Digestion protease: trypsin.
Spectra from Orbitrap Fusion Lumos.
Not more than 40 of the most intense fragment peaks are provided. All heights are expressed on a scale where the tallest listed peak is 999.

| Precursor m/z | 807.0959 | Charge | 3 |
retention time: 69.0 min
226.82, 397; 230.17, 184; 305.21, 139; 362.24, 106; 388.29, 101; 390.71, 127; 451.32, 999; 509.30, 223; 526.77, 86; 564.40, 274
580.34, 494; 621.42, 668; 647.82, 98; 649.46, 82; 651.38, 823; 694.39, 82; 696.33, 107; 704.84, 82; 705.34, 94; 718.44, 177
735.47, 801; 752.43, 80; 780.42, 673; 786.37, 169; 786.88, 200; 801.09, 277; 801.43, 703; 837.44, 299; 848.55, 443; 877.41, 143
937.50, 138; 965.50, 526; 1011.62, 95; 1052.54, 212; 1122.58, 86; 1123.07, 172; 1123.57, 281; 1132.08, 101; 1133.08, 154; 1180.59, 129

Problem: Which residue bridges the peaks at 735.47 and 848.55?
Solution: The residue matching the gap of 113.08 is leucine or isoleucine (L/I), residue mass 113.08.

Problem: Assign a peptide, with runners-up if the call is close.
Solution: [TMTpro]-GFAAEGQSQNNYLNGLK[TMTpro]
P(correct): 99%

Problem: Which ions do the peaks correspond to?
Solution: 305.21 intact tag | 362.24 b1+ | 451.32 y1+ | 509.30 b2+ | 564.40 y2+ | 580.34 b3+ | 621.42 y3+ | 651.38 b4+ | 718.44 y4-NH3+ | 735.47 y4+ | 752.43 a5+ | 780.42 b5+ | 801.09 prec-H2O+++ | 801.43 prec-NH3+++ | 837.44 b6+ | 848.55 y5+ | 937.50 a7+ | 965.50 b7+ | 1011.62 y6+ | 1052.54 b8+ | 1180.59 b9+

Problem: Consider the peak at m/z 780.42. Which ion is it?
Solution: Identity of m/z 780.42: b5+ - the first 5 residues (GFAAE), charge 1+.

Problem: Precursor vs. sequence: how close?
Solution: Theoretical m/z 807.1002; mass error -5.4 ppm.

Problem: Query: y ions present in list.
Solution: y1, y2, y3, y4, y5 and y6.

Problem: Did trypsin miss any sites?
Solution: No site was missed.